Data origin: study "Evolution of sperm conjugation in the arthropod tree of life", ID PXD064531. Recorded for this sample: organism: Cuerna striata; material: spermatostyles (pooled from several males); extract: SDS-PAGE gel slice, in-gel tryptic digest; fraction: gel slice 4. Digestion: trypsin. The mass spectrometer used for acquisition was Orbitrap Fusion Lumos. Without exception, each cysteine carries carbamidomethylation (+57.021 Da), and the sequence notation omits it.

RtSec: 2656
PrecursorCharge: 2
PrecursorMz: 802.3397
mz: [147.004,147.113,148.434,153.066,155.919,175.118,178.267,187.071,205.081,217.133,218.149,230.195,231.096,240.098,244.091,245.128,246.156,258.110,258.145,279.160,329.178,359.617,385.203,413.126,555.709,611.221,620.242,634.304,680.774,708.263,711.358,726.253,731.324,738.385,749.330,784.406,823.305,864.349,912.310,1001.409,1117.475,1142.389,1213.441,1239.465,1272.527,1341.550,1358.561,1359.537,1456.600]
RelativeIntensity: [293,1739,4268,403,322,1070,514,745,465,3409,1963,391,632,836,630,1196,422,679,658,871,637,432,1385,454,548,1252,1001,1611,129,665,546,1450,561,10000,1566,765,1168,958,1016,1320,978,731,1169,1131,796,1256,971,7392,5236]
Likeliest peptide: FPPTCHDN[+0.9840]GETEAK
P(correct): 0.99
Modified residues: deamidation on N8
Formula: C67H98N18O26S
Calculated monoisotopic mass: 1602.6620 Da
Fragment assignments: {"147.113": "y1", "187.071": "internal-GE", "217.133": "a2", "218.149": "y2", "231.096": "internal-ET", "245.128": "b2", "329.178": "y3-18", "413.126": "internal-CHD", "611.221": "internal-PTCHD", "620.242": "b11-18^2+", "634.304": "y6", "726.253": "internal-PTCHDN[+0.9840]", "731.324": "y7-18", "749.330": "y7", "864.349": "y8", "1001.409": "y9", "1239.465": "b11-18", "1341.550": "y12-18", "1359.537": "y12", "1456.600": "y13"}